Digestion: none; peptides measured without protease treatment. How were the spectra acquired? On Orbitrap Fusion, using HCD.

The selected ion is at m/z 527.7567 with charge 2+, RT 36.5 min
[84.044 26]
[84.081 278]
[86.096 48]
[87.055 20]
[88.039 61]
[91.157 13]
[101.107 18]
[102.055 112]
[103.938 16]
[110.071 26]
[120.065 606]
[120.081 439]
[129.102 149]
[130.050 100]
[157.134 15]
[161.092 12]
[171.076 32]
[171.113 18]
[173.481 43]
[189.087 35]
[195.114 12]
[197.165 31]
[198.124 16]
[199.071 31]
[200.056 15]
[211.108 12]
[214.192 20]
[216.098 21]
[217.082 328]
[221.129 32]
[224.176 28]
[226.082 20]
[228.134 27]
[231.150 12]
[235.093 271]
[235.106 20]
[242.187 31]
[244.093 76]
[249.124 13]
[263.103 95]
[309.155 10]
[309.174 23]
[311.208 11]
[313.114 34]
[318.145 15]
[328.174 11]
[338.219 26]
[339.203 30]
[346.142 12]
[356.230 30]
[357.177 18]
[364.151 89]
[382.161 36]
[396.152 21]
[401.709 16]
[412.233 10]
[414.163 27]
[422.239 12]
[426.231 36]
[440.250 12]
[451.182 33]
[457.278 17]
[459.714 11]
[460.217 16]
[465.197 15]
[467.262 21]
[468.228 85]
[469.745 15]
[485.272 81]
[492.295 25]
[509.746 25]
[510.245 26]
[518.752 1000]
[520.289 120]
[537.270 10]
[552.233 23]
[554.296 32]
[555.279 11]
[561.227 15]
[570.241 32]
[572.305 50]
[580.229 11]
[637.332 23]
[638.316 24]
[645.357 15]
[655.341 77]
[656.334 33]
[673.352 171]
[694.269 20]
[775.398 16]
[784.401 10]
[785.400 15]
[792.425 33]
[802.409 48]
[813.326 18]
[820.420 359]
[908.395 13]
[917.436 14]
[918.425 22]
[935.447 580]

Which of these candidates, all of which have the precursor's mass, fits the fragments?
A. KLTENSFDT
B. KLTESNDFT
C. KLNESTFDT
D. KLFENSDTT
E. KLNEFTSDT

C
b and y ion matches: 9 for A, 7 for B, 13 for C, 5 for D and 10 for E.

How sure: high
Assigned peaks: [(84.04, "imm E-H2O"), (84.08, "imm K-NH3"), (86.10, "imm L/I"), (87.06, "imm N"), (88.04, "imm D"), (101.11, "a1"), (102.06, "y1-H2O"), (120.07, "y1"), (120.08, "imm F"), (161.09, "internal-ST-CO"), (171.08, "internal-ST-H2O"), (189.09, "internal-ST"), (214.19, "a2"), (216.10, "internal-NE-CO"), (217.08, "y2-H2O"), (221.13, "internal-TF-CO"), (224.18, "b2-H2O"), (226.08, "internal-NE-H2O"), (228.13, "internal-LN"), (235.09, "y2"), (235.11, "internal-FD-CO"), (242.19, "b2"), (244.09, "internal-NE"), (249.12, "internal-TF"), (263.10, "internal-FD"), (328.17, "b6-H2O^2"), (338.22, "b3-H2O"), (339.20, "b3-NH3"), (356.23, "b3"), (357.18, "internal-LNE"), (364.15, "y3-H2O"), (382.16, "y3"), (401.71, "b7-H2O^2"), (451.18, "internal-STFD"), (457.28, "a4"), (459.71, "b8-NH3^2"), (465.20, "y4-H2O"), (467.26, "b4-H2O"), (468.23, "b8^2"), (485.27, "b4"), (518.75, "p-H2O^2"), (552.23, "y5-H2O"), (554.30, "b5-H2O"), (555.28, "b5-NH3"), (570.24, "y5"), (572.31, "b5"), (645.36, "a6"), (655.34, "b6-H2O"), (673.35, "b6"), (792.43, "a7"), (802.41, "b7-H2O"), (813.33, "y7"), (820.42, "b7"), (908.40, "y8-H2O"), (917.44, "b8-H2O"), (918.43, "b8-NH3"), (935.45, "b8")]